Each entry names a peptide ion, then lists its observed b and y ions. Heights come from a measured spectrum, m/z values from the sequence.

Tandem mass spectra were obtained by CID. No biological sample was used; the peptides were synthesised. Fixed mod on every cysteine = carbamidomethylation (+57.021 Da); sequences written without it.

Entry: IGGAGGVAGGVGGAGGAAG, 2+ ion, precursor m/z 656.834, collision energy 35
299.171/6 = b4;332.156/10 = y5;
356.193/3 = b5;403.194/6 = y6;
413.214/13 = b6;460.215/19 = y7;
512.283/32 = b7;517.237/61 = y8;
583.320/39 = b8;616.305/100 = y9;
640.341/52 = b9;673.326/19 = y10;
697.363/13 = b10;730.348/52 = y11;
796.431/74 = b11;801.385/45 = y12;
853.453/23 = b12;900.453/19 = y13;
910.474/13 = b13;957.475/10 = y14;
981.511/23 = b14;1014.496/10 = y15;
1038.533/13 = b15;1095.554/19 = b16;
1166.591/23 = b17

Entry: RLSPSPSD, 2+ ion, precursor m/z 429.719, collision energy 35
134.045/5 = y1;221.077/1 = y2;
270.192/4 = b2;318.130/85 = y3;
319.685/4 = b6(2+);357.224/14 = b3;
363.201/23 = b7(2+);405.162/5 = y4;
454.277/1 = b4;502.214/16 = y5;
541.309/100 = b5;589.246/3 = y6;
725.394/21 = b7

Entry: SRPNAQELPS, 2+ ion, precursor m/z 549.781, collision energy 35
203.103/33 = y2;244.140/2 = b2;
316.187/3 = y3;392.191/2 = b7(2+);
448.733/29 = b8(2+);497.259/21 = b9(2+);
506.265/2 = y9(2+);526.273/2 = b5;
573.288/1 = y5;654.332/2 = b6;
783.374/8 = b7;855.421/6 = y8;
896.458/100 = b8

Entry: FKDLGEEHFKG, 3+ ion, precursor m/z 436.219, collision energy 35
204.134/5 = y2;244.634/12 = y4(2+);
276.171/19 = b2;309.156/12 = y5(2+);
345.676/3 = b6(2+);351.203/16 = y3;
391.198/14 = b3;402.188/25 = y7(2+);
410.198/10 = b7(2+);458.730/44 = y8(2+);
478.727/13 = b8(2+);488.262/11 = y4;
504.282/4 = b4;516.243/100 = y9(2+);
552.261/4 = b9(2+);561.303/4 = b5;
580.291/27 = y10(2+);616.309/11 = b10(2+);
617.304/9 = y5;690.346/11 = b6;
746.347/2 = y6;803.368/17 = y7;
819.388/3 = b7;956.447/1 = b8